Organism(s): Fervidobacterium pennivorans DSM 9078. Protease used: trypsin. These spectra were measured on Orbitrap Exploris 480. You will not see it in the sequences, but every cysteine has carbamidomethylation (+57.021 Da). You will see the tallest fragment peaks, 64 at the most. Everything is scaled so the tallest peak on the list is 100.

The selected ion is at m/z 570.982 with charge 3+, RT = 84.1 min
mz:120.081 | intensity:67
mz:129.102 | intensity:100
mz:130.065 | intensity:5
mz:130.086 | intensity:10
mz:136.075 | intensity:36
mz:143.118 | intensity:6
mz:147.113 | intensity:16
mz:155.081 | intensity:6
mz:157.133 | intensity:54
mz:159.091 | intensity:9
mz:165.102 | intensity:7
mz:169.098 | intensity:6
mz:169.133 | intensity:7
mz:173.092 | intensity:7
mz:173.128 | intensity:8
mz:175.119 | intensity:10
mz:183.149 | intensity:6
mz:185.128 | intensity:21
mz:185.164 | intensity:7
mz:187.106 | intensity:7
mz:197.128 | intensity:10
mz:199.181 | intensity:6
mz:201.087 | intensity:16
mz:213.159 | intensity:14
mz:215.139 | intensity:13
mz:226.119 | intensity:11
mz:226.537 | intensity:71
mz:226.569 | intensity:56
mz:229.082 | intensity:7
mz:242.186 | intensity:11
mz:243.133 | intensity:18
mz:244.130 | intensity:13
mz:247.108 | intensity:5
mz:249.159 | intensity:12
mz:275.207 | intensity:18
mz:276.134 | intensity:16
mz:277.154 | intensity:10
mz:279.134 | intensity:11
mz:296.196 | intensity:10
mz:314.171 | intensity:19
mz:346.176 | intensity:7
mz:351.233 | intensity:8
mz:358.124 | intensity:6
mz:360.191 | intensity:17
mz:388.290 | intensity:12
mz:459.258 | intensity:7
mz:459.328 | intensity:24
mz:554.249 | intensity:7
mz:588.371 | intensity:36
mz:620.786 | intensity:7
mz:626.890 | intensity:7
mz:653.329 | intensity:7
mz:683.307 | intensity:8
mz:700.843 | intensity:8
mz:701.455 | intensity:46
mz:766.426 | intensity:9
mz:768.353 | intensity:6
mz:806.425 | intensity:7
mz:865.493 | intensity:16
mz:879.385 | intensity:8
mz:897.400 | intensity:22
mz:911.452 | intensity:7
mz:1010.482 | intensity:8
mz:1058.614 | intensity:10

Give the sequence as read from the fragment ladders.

Taking the precursor at m/z 570.982 with its charge of 3+, we get a neutral mass of 1709.924 Da.

Beginning at water plus a proton (19.018), read the y ions from the C-terminus:
y1 147.113: +128.095 = K
y2 275.207: +128.094 = K
y3 388.290: +113.083 = L/I
y4 459.328: +71.038 = A
y5 588.371: +129.043 = E
y6 701.455: +113.084 = L/I
y? 1058.614: +357.159 = an unassigned stretch
Going from the last y ion to the whole peptide (MH+): 652.32 = an unassigned stretch

The b series is read from the N-terminus and starts from a proton (1.007):
b? 653.329: +652.322 = an unassigned stretch
b? 768.353: +115.024 = D
b? 897.400: +129.047 = E
b? 1010.482: +113.082 = L/I

Together the steps give [652.322]DELLEALKK, with each open stretch written as its mass. L stands for leucine or isoleucine, which have the same mass.

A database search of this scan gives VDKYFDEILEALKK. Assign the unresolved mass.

652.322: VDKYF, 652.322 by calculation
Whole peptide: calculated 1709.924 Da, measured 1709.924.

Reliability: 0.99
Matched peaks: 120.081 imm F, 129.102 y1-H2O, 130.086 y1-NH3, 136.075 imm Y, 147.113 y1, 187.106 a2, 275.207 y2, 314.171 LEA internal, 351.233 y6++, 388.290 y3, 459.328 y4, 588.371 y5, 653.329 b5, 701.455 y6, 768.353 b6, 806.425 y13++, 879.385 b7-H2O, 897.400 b7, 1010.482 b8, 1058.614 y9